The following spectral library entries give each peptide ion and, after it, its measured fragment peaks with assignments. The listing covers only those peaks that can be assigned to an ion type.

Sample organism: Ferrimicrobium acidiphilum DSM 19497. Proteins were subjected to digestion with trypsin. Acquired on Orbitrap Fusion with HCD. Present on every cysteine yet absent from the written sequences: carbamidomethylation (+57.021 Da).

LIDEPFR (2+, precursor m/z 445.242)
175.119	4	y(1)
199.181	54	a(2)
227.176	9	b(2)
229.118	1	internal ID
245.077	1	internal DE
342.202	3	b(3)
402.214	5	y(3)-NH3
419.241	21	y(3)
530.273	4	y(4)-H2O
548.284	25	y(4)
645.301	2	y(5)-H2O
646.288	2	y(5)-NH3
663.310	100	y(5)
776.394	17	y(6)
Confidence: 99%